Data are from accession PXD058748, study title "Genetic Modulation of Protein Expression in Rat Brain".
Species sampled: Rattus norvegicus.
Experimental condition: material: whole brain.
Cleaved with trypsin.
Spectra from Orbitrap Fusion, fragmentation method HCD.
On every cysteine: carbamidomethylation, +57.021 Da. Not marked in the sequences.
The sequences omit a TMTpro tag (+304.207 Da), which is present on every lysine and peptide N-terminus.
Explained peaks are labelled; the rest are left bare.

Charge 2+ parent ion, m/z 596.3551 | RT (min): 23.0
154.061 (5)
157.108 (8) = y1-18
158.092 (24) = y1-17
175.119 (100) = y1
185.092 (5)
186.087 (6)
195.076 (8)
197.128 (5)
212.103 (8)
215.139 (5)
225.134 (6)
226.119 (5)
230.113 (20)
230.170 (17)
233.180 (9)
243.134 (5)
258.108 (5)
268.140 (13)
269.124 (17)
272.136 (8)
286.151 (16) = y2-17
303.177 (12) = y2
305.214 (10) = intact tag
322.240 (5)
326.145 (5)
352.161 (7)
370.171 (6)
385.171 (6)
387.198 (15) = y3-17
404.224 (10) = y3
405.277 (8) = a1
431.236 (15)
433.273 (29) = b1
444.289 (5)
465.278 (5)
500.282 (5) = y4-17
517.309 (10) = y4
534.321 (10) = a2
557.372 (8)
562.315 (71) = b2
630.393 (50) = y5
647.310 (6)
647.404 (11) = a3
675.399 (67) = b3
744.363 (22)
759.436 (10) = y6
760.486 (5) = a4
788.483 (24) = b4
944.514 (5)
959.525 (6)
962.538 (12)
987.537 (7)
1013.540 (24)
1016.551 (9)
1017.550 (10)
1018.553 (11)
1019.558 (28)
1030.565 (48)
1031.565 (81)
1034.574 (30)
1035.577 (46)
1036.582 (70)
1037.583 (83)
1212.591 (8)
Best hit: QELLTQR (almost certain)
PTMs: only the fixed ones; Molecular formula: C45[13C]7H91N13[15N]2O16; Mass error: +1.1 ppm; Matched intensity: 41%; Cleavages seen: 6 of 6; Source protein: Intersectin-1 (Itsn1, Q9WVE9); Position in protein: 454-460; Taxon: Rattus norvegicus; Neutral mass: 1190.696 Da; Order not shown by the fragments: none
Probably mixed in: RLPGNSLPSEAANR/3 at m/z 596.00, with y4 431.24, y6 647.31, y7 744.36, y12 1212.59